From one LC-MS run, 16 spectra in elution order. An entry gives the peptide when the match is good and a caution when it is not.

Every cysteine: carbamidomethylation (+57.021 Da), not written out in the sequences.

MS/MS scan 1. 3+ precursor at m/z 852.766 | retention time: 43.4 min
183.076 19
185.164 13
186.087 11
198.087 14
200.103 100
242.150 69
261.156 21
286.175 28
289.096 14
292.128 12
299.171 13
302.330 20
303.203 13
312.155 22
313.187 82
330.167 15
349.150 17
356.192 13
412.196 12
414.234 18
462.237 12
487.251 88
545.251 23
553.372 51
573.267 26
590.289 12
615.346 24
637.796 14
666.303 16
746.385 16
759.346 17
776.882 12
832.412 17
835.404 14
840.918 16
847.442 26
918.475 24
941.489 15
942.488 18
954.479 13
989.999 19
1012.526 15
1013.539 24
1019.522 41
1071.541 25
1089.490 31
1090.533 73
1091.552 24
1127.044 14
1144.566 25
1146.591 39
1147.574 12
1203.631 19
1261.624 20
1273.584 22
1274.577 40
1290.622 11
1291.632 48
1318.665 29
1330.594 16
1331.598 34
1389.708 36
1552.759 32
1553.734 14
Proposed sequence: TALQYANLQYADIATATMKPENK with an M+1 precursor (0.99)
Matched peaks: y4 (487.25), internal ALQ (313.19), y9 (1019.52), y13 (1389.71), y14 (1552.76), y12 (1318.67), b3 (286.18), y7 (847.44), y19 2+ (1071.54), y8 (918.48), y5 (615.35), y2 (261.16), y18 2+ (990.00), y11 (1203.63), b4 (414.23), internal YAN (349.15), y15-NH3 2+ (832.41), y6 (746.39), y15 2+ (840.92), y20-NH3 2+ (1127.04), y17 2+ (954.48), internal NLQ (356.19), y5-H2O 2+ (299.17), y14 2+ (776.88), internal YANL (462.24)

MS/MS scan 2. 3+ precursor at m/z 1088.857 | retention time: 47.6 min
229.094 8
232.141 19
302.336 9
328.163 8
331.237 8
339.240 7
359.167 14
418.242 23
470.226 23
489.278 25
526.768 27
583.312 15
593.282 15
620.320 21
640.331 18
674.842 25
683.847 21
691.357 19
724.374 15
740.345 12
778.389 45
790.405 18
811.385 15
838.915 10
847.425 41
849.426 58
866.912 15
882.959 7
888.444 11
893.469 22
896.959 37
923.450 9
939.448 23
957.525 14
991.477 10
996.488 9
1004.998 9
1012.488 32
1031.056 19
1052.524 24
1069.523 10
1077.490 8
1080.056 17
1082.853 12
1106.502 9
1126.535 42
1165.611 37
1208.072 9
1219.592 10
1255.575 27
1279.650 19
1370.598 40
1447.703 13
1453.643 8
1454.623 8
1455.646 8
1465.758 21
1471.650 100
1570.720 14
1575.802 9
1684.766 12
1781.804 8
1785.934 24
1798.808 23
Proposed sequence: SDRPHFAQLINSVNNVTDENYASAMASVGR with an M+1 precursor (0.99)
Matched peaks: y14 (1471.65), y9 (849.43), y8 (778.39), y11 (1126.54), b15 2+ (847.43), y13 (1370.60), b16 2+ (896.96), b10 (1165.61), y10 (1012.49), b9 2+ (526.77), y12 (1255.58), y5 (489.28), b12-H2O 2+ (674.84), b9 (1052.52), y17 (1798.81), b8 2+ (470.23), y4 (418.24), b8 (939.45), b12 2+ (683.85), y6 (620.32), b13 (1465.76), y7 (691.36), b11 (1279.65), y2 (232.14), b11 2+ (640.33), b14 2+ (790.41), b7 (811.39), b10 2+ (583.31), b5 (593.28), b13-H2O 2+ (724.37), b3 (359.17), y15 (1570.72), b6 (740.35), y16 (1684.77), prec-NH3 3+ (1082.85), b16-NH3 2+ (888.44), b15-NH3 2+ (838.92), b19 2+ (1069.52), b18-NH3 2+ (996.49), b21 2+ (1208.07), b18 2+ (1005.00), internal NN (229.09), y14-NH3 (1454.62), y14-H2O (1453.64), internal VNN (328.16)

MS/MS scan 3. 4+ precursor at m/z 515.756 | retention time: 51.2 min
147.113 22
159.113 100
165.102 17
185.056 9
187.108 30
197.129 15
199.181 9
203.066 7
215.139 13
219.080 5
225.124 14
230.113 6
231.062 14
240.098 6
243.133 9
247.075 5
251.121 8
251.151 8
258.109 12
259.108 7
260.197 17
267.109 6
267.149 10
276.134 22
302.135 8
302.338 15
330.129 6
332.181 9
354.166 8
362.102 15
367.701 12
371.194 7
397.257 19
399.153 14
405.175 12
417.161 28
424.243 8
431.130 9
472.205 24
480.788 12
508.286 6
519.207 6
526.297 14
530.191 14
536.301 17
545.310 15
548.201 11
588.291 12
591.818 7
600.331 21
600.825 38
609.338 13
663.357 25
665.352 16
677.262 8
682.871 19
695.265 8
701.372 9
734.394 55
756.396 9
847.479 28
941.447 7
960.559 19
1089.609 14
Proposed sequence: SVDDMFFQELIAHEHLK with an M+1 precursor (0.99)
Matched peaks: a2 (159.11), y6 (734.39), y10-NH3 2+ (600.83), b2 (187.11), y7 (847.48), b4 (417.16), y5 (663.36), y1 (147.11), internal FQ (276.13), y10-H2O 2+ (600.33), y3 (397.26), y8 (960.56), y11 2+ (682.87), y2 (260.20), y9-H2O 2+ (536.30), internal DDM (362.10), y9 2+ (545.31), y9 (1089.61), internal EL-H2O (225.12), internal DD (231.06), b4-H2O (399.15), b5-H2O (530.19), y4 (526.30), internal EL-CO (215.14), y10 2+ (609.34), internal QE (258.11), internal FQE (405.18), y6 2+ (367.70), y8 2+ (480.79), b5 (548.20), internal EL (243.13), y5 2+ (332.18), y12 2+ (756.40), internal HL (251.15), b3 (302.14), b6 (695.27), y7 2+ (424.24), b6-H2O (677.26), internal DD-CO (203.07), internal QEL (371.19), internal HE (267.11), internal QE-CO (230.11), internal VDD (330.13), internal QE-H2O (240.10), y4-H2O (508.29), internal DM-CO (219.08), internal DM (247.08)

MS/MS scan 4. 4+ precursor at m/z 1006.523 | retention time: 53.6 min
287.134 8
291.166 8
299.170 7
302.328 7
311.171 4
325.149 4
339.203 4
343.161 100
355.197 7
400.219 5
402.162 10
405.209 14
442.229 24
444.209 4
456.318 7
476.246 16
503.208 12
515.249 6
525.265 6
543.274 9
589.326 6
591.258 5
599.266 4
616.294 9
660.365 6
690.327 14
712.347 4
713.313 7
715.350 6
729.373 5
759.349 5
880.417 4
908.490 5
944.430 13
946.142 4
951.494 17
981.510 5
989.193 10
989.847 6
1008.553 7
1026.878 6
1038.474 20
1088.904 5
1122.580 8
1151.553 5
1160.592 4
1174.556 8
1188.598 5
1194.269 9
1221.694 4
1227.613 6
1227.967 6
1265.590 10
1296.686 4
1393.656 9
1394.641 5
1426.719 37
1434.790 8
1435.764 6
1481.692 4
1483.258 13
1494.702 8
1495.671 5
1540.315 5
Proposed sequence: DVQVTDTNAILPGNFVRPILVAGHTQNISCMALANSGK with an M+1 precursor (0.90)
Matched peaks: b3 (343.16), y27 2+ (1426.72), b4 (442.23), y10 (1038.47), y27 3+ (951.49), y5 (476.25), y4 (405.21), y28 2+ (1483.26), b9 (944.43), y28 3+ (989.19), y12 (1265.59), internal DTNA (402.16), y34 3+ (1194.27), b5 (543.27), y13 (1393.66), y3 (291.17), internal TNA (287.13), y14 (1494.70), internal NAI (299.17), y6 (589.33), y7 (660.37), y29 3+ (1026.88), b5-H2O (525.27), internal TNAI (400.22), y11 (1151.55), b7 (759.35), y17 2+ (880.42), b3-H2O (325.15), internal QVTD (444.21), y33 3+ (1160.59)

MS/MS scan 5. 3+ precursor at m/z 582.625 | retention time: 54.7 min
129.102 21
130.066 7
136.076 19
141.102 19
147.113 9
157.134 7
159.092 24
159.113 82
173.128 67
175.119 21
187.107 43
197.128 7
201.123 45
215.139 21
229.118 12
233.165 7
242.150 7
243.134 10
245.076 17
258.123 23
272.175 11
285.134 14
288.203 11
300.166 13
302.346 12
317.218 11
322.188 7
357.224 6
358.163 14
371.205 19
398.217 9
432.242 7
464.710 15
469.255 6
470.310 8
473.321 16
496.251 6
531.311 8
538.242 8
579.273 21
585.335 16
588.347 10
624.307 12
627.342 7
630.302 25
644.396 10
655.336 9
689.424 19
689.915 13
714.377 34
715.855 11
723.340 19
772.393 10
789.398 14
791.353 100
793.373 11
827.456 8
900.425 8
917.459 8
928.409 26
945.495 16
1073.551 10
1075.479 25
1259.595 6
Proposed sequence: SVIWAIFHPDLMCR with an M+1 precursor (0.99)
Matched peaks: y6 (791.35), a2 (159.11), b2 (187.11), y7 (928.41), y8 (1075.48), y10 2+ (630.30), imm. W (159.09), y1 (175.12), y4 (579.27), y11 2+ (723.34), internal IWA (371.21), y7 2+ (464.71), internal IFH (398.22), y8 2+ (538.24), internal AIFH (469.26), y10 (1259.60)

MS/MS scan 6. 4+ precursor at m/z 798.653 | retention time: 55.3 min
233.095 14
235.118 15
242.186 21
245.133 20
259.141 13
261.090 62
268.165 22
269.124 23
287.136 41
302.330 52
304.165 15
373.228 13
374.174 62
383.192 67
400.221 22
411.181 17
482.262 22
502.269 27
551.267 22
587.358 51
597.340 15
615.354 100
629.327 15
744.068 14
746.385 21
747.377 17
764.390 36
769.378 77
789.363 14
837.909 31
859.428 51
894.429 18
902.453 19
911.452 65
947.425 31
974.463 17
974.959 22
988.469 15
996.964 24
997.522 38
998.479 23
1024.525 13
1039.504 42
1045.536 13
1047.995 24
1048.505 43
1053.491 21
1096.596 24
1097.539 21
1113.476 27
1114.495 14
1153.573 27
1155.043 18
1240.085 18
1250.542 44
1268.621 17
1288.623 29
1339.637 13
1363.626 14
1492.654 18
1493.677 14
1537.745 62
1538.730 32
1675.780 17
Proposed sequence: KLMEIPGIDVFCIHPTADEIFGRPCFK with an M+1 precursor (0.99)
Matched peaks: b5 (615.35), y13 2+ (769.38), internal PGID (383.19), y7 (911.45), internal ME (261.09), y13 (1537.75), internal LME (374.17), a5 (587.36), y22 3+ (859.43), y17 2+ 13C (1048.51), y17-NH3 2+ (1039.50), b9 (997.52), y6 (764.39), y14 2+ (837.91), y22 2+ (1288.62), b4 (502.27), y9 (1153.57), b10 (1096.60), y17 2+ (1048.00), internal PGIDV (482.26), y4 (551.27), y16 2+ 13C (974.96), internal IPG (268.17), y18 2+ (1097.54), b2 (242.19), internal LM (245.13), y19 2+ (1155.04), y7-NH3 (894.43), y21 2+ (1240.09), y10 (1268.62), internal CIH (411.18), y16 2+ (974.46), internal HP (235.12), internal PGIDVF (629.33), b5-H2O (597.34), internal ME-CO (233.10), y11 (1339.64), y8 (1024.53), b3 (373.23)

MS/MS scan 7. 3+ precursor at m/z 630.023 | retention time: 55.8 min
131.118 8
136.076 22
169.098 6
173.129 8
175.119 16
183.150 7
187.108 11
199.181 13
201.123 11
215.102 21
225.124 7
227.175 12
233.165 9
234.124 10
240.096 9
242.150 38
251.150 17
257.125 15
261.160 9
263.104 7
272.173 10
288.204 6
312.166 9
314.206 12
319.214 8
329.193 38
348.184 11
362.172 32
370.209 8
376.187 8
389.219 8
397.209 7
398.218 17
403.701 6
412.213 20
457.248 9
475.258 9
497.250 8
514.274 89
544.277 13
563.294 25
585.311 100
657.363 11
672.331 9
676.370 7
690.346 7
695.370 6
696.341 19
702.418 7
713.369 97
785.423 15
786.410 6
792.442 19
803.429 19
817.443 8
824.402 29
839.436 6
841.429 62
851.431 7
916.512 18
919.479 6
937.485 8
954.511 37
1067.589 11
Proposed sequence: SSLAIILHNVYIPFSGR with an M+1 precursor (0.50)
Matched peaks: y5 (563.29), imm. Y (136.08), y1 (175.12), y6 (676.37), b13-H2O 2+ (702.42), y7 (839.44)

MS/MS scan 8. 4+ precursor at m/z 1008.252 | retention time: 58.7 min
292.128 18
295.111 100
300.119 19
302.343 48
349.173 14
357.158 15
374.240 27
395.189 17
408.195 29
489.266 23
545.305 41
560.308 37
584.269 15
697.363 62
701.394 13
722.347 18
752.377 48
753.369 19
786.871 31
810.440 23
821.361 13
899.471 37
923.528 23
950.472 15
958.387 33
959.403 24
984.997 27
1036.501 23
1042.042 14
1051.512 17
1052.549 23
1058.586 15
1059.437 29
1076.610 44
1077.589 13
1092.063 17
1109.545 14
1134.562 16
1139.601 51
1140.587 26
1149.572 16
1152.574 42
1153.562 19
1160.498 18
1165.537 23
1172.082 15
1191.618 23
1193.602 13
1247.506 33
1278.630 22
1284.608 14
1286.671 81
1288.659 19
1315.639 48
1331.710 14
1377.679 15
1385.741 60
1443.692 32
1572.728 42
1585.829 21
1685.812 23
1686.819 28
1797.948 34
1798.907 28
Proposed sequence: MYITSRPTTTYQELCTIGNPDSIVFSELLHADLNK with an M+2 precursor (0.99)
Matched peaks: b2 (295.11), y11 (1286.67), y6 (697.36), y12 (1385.74), y10 (1139.60), b6 (752.38), b11 (1315.64), b13 (1572.73), b10 (1152.57), y5 (560.31), y16 2+ (899.47), y16 (1797.95), b12 (1443.69), b13 2+ (786.87), b3 (408.20), b14 13C (1686.82), y18 2+ (985.00), y3 (374.24), y7 (810.44), y8 (923.53), y4 (489.27), b14 (1685.81), y14 (1585.83), internal PDS (300.12), b12 2+ (722.35), internal YQ (292.13), b9 (1051.51), y20 2+ (1092.06), b10-H2O (1134.56), b8 (950.47), y21 2+ (1172.08)

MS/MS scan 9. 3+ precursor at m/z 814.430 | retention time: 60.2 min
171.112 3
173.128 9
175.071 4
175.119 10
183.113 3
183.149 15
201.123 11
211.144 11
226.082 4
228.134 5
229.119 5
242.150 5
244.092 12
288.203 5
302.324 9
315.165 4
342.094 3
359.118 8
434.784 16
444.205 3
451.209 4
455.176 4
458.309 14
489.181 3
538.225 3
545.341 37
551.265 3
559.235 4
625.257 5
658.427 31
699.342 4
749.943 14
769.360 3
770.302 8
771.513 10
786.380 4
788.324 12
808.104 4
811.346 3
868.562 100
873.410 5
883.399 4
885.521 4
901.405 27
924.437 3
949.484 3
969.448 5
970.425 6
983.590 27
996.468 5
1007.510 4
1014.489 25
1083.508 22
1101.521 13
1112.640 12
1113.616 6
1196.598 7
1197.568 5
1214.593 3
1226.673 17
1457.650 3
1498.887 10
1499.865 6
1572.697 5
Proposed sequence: DSPTHSYLLSLNEDPLLSGLLR with an M+1 precursor (0.99)
Matched peaks: y8 (868.56), y5 (545.34), y6 (658.43), b8 (901.41), y9 (983.59), b9 (1014.49), b10-H2O (1083.51), y11 (1226.67), y8 2+ (434.78), internal PL-CO (183.15), y4 (458.31), b10 (1101.52), y10 (1112.64), internal NE (244.09), b7 (788.32), internal PL (211.14), internal LS (201.12), y1 (175.12), y7 (771.51), internal LS-CO (173.13), internal NED (359.12), b11-H2O (1196.60), internal LN (228.13), y2 (288.20), b6 (625.26), a8 (873.41), b8-H2O (883.40), internal NE-H2O (226.08), a2 (175.07), internal SLN (315.17), internal PTHSYL (699.34), b8 2+ (451.21), b5 (538.23), internal GL (171.11), internal LS-H2O (183.11), b10 2+ (551.27)

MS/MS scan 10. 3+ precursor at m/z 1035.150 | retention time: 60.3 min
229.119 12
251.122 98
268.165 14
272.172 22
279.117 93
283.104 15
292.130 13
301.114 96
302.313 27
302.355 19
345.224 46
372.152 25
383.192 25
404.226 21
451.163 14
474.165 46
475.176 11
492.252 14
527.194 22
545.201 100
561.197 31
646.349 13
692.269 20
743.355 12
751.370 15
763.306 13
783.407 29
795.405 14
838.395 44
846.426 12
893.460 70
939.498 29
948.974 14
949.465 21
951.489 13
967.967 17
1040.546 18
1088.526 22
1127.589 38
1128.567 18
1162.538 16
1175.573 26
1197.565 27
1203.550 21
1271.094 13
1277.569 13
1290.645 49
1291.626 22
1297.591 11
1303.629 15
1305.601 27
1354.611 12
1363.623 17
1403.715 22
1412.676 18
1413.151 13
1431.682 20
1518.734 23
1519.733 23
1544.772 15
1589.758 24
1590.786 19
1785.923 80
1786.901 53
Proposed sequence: MFVDGFNDLENEFIQQSHISSGFDIGR with an M+1 precursor (0.98)
Matched peaks: a2 (251.12), b2 (279.12), y3 (345.22), y8 (838.40), y23 2+ (1305.60), y11 (1175.57), y10 (1088.53), y21 2+ (1203.55), y13 (1431.68), y25 2+ (1412.68), y17 2+ (967.97), y7 (751.37), y12 (1303.63), y14 (1544.77), y9 (951.49), internal SGF (292.13), y24-NH3 2+ (1354.61), y15 2+ (846.43)

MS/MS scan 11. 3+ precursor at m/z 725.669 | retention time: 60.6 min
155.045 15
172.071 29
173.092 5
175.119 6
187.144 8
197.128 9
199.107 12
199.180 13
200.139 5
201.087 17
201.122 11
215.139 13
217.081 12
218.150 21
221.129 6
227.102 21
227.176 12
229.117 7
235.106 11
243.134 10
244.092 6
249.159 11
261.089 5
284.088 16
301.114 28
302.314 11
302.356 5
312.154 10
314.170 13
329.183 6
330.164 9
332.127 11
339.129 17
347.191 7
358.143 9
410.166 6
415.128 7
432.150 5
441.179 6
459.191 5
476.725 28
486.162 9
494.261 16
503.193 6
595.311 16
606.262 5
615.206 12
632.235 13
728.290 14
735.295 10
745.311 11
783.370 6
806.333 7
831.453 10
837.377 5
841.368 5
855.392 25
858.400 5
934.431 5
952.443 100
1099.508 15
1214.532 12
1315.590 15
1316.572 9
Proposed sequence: GNEMAEILTDFPEMTFEAK with an M+2 precursor (0.99)
Matched peaks: y8 (952.44), b2 (172.07), b3 (301.11), y8 2+ (476.73), y7 (855.39), internal PE (227.10), y2 (218.15), internal AE (201.09), y4 (494.26), y5 (595.31), b3-NH3 (284.09), b2-NH3 (155.05), y11 (1315.59), y9 (1099.51), b7-NH3 (728.29), internal IL-CO (199.18), internal AEI (314.17), b6 (632.24), internal LT (215.14), internal PE-CO (199.11), internal TD (217.08), internal IL (227.18), b6-NH3 (615.21), y10 (1214.53), b7 (745.31), internal EMA (332.13), y2-NH3 (201.12), internal EI (243.13), y3-NH3 (330.16), internal LT-H2O (197.13), internal PEM (358.14), b5-NH3 (486.16), internal LT-CO (187.14), b4-NH3 (415.13), y3 (347.19), y3-H2O (329.18), b5 (503.19), internal NE (244.09), y7-H2O (837.38), y8-H2O (934.43), internal AE-CO (173.09), internal PEMT (459.19), b8 (858.40), internal EM (261.09), internal PEMTF (606.26), y2-H2O (200.14), b8-NH3 (841.37), b4 (432.15)

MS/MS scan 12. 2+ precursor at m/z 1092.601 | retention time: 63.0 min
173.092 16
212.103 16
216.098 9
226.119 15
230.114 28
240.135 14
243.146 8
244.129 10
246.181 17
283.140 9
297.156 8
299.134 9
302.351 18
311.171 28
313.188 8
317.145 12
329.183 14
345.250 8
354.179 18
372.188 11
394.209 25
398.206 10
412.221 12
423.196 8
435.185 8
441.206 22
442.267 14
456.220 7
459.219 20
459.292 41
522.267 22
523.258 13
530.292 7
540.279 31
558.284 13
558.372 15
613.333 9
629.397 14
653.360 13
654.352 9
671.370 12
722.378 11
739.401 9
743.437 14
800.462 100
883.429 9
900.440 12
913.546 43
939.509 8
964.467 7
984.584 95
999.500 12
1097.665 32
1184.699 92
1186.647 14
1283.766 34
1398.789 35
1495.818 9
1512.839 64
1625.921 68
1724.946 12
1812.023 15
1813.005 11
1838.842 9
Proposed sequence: AATQSVLNDVSIAIGNAVNVVK with an M+1 precursor (0.99)
Matched peaks: y8 (800.46), y10 (984.58), y12 (1184.70), y16 (1625.92), y15 (1512.84), y9 (913.55), y4 (459.29), y14 (1398.79), y13 (1283.77), y11 (1097.67), b6-H2O (540.28), internal TQ (230.11), b5-H2O (441.21), b5 (459.22), b4-H2O (354.18), y2 (246.18), internal TQ-H2O (212.10), internal AT (173.09), b3-H2O (226.12), y18 (1812.02), y7 (743.44), y6 (629.40), y4-NH3 (442.27), b6 (558.28), b7-H2O (653.36), b7 (671.37), b9 (900.44), internal TQS (317.15), b4 (372.19), b3 (244.13), internal QS (216.10), y15-NH3 (1495.82), internal TQS-H2O (299.13), y3 (345.25), internal VNV (313.19), a6 (530.29)

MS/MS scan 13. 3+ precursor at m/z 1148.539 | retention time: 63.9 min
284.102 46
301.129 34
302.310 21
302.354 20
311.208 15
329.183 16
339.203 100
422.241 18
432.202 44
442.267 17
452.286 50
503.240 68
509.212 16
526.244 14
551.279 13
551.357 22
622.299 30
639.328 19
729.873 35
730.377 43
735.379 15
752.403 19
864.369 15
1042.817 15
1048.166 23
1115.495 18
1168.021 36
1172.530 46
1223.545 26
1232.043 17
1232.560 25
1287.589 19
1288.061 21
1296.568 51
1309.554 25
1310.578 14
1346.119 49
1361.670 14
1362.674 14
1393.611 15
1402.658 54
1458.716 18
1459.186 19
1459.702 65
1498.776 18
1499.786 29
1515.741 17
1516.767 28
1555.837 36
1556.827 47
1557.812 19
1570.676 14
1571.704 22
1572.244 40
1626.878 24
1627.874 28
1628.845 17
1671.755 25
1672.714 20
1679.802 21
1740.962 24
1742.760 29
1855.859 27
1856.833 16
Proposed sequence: WNPQILVEQGYCVLATNFHGSGSFGEEFQK with an M+1 precursor (0.99)
Matched peaks: internal PQI (339.20), y25 2+ (1402.66), y23 2+ (1296.57), internal PQIL (452.29), y24 2+ (1346.12), b2-NH3 (284.10), y11 (1172.53), y21 2+ (1168.02), b2 (301.13), b5-NH3 (622.30), y16 (1742.76), y17 (1855.86), y22-NH3 2+ (1223.55), y15 (1671.76), y28 3+ (1048.17), internal PQILV (551.36), y23-NH3 2+ (1288.06), y26 2+ (1459.19), b5 (639.33), y23-H2O 2+ (1287.59), b6 (752.40), y3 (422.24), y10 (1115.50), y22 2+ (1232.04), b4-NH3 (509.21), b6-NH3 (735.38), b4 (526.24), y14 (1570.68), y4 (551.28)

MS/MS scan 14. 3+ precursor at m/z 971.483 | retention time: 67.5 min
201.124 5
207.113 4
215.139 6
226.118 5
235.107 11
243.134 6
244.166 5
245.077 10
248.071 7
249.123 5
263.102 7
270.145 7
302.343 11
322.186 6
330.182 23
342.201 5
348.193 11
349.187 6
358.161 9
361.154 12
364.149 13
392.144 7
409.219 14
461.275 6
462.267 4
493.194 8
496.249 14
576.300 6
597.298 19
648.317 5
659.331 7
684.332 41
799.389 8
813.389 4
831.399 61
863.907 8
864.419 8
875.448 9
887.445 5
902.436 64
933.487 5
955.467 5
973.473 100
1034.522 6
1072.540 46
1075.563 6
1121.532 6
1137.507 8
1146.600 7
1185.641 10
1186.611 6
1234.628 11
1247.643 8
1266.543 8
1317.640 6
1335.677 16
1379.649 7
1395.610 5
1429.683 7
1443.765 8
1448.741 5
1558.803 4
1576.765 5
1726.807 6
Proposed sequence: FSLLDADKSGSITFDELVAAFSTSSFR with an M+1 precursor (0.99)
Matched peaks: y9 (973.47), y8 (902.44), y7 (831.40), y10 (1072.54), y6 (684.33), b3-H2O (330.18), y5 (597.30), b13 (1335.68), y4 (496.25), y3 (409.22), internal TFD (364.15), b12 (1234.63), b3 (348.19), b2 (235.11), internal DE (245.08), internal DEL (358.16), b16 2+ (863.91), internal TFDE (493.19), b15 2+ (799.39), b13-H2O 2+ (659.33), y13 (1429.68), internal FD (263.10), internal FDE (392.14), internal IT (215.14), b16 (1726.81), b5 (576.30), b10 (1034.52), b11 (1121.53), internal EL (243.13), y2 (322.19), b4 (461.28), internal TF (249.12), internal LLD (342.20), internal SL (201.12), y9-H2O (955.47), y14 (1576.77), y16-NH3 2+ (887.45), a2 (207.11), y7-H2O (813.39)

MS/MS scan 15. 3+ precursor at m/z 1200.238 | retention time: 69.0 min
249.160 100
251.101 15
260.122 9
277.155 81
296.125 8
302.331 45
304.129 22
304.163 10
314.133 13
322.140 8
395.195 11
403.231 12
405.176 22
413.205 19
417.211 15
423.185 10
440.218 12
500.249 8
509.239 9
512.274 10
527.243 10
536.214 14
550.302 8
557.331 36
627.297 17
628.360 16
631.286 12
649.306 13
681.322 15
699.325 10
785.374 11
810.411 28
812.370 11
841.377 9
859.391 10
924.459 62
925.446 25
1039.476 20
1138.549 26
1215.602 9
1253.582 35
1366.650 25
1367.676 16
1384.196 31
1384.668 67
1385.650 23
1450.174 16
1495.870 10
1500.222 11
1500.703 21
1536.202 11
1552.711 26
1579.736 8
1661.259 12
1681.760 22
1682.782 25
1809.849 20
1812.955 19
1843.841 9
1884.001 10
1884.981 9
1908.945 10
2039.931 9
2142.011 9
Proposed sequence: YLYSATMPSEVVDTMVKEWLDVDNPYFVER with an M+2 precursor (0.99)
Matched peaks: a2 (249.16), b2 (277.16), y7 (924.46), y10 (1253.58), y6 (810.41), y9 (1138.55), y11 (1366.65), b24-NH3 2+ (1385.65), y13 (1681.76), internal YSA-H2O (304.13), y8 (1039.48), y14 (1809.85), internal PSEV (413.21), y10 2+ (627.30), b6-H2O (681.32), internal YS (251.10), internal PSE (314.13), b3 (440.22), y3 (403.23), b7-H2O (812.37), y25 2+ (1500.22), internal PSEVV (512.27), b6 (699.33), y2 (304.16), b4 (527.24), y15 (1908.95), internal YSAT (423.19), internal SAT (260.12), b4-H2O (509.24), internal PSE-H2O (296.13), y4 (550.30), internal YSA (322.14)

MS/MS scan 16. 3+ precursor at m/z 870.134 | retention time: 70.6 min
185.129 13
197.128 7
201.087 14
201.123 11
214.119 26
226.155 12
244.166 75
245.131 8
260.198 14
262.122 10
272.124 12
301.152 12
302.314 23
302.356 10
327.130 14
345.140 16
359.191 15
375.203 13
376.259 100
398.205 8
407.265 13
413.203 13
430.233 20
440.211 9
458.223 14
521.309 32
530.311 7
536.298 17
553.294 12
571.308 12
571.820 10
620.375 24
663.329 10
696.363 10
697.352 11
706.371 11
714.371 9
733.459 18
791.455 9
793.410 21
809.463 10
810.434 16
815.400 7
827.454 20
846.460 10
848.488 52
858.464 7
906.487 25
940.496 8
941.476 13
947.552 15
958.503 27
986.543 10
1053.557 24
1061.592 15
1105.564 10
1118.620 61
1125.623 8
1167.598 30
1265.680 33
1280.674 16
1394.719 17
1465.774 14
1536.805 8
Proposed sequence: VNSAGLTALMIAAEFGNVDIVNFLK with an M+1 precursor (0.99)
Matched peaks: y10 (1118.62), y7 (848.49), y11 (1265.68), y4 (521.31), b10 (958.50), b2 (214.12), b11-H2O (1053.56), y5 (620.38), b9 (827.45), y6 (733.46), y12 (1394.72), b9-NH3 (810.43), y8 (947.55), y9 (1061.59), y2 (260.20), y13 (1465.77), internal AE (201.09), b10-NH3 (941.48), internal AL (185.13), internal NFL (375.20), y3 (407.27), b3 (301.15), internal AAE (272.12), b8-NH3 (697.35), b9-H2O (809.46), b8-H2O (696.36), b8 (714.37), y14 (1536.81), internal LM (245.13), b10-H2O (940.50)

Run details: The biological source of the sample is Giardia duodenalis assemblage B. The study tests how stable transfection with a plasmid expressing a foreign gene (E. coli glucuronidase A, GusA, with a puromycin resistance marker) changes the whole proteome of Giardia lamblia WBC6 trophozoites. Untransfected and GusA-transfected trophozoites were compared by label-free shotgun proteomics with three biological replicates each and three repeat injections. Trophozoite pellets lysed in 8 M urea, reduced, alkylated, acetone precipitated, trypsin digested; 500 ng injected in triplicate on EASY-nLC 1000 C18 60 min gradient, Q Exactive HF, top-15 data-dependent acquisition. Experimental condition: strain: WBC6; material: trophozoites; genotype: wild type (untransfected); medium: modified TYI-S-33. Peptides were produced with trypsin as the protease. The measurements used Q Exactive HF as the mass spectrometer and HCD for fragmentation.